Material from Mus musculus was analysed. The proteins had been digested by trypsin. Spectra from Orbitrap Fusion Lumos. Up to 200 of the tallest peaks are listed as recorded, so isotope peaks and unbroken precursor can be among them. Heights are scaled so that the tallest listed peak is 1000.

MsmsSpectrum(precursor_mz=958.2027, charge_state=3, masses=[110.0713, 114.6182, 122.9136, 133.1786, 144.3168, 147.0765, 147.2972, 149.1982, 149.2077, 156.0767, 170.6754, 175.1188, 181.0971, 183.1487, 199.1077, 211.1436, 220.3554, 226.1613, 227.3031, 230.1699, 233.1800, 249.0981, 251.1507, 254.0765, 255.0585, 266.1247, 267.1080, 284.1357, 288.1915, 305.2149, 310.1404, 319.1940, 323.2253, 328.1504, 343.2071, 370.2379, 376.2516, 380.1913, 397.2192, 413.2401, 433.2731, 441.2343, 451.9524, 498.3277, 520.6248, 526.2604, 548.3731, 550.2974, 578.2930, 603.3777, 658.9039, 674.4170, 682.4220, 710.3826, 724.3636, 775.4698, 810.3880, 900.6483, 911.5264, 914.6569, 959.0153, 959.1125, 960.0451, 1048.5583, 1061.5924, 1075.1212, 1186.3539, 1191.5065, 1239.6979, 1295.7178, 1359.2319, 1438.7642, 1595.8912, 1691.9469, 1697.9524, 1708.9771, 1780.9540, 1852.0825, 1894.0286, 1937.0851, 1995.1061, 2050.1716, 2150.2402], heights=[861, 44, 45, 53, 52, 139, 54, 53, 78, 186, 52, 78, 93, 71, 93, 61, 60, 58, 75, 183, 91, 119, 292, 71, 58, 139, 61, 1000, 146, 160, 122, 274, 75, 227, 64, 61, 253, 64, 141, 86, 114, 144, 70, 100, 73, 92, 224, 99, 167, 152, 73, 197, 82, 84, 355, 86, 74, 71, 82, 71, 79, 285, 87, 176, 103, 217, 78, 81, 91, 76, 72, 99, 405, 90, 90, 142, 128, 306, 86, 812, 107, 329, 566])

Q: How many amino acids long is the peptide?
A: The peptide is 22 residues long.

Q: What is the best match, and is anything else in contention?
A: (+304.21)-AGGLATTGDK(+304.21)DILDIVPTEIHQ (near certain, 99%)

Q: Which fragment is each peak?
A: 110.0713: immonium H; 147.0765: y1; 181.0971: internal-PT-18; 199.1077: internal-PT; 251.1507: internal-IH; 266.1247: y2-18; 267.1080: y2-17; 284.1357: y2; 305.2149: cleaved tag; 310.1404: internal-PTE-18; 328.1504: internal-PTE; 376.2516: b1; 380.1913: y3-17; 397.2192: y3; 433.2731: b2; 441.2343: internal-PTEI; 526.2604: y4; 578.2930: internal-PTEIH; 603.3777: b4; 674.4170: b5; 724.3636: y6; 775.4698: b6; 911.5264: b13^2; 960.0451: b14-18^2; 1048.5583: b9; 1075.1212: b16^2; 1595.8912: b11; 1691.9469: b12-17; 1708.9771: b12; 1937.0851: b14; 2050.1716: b15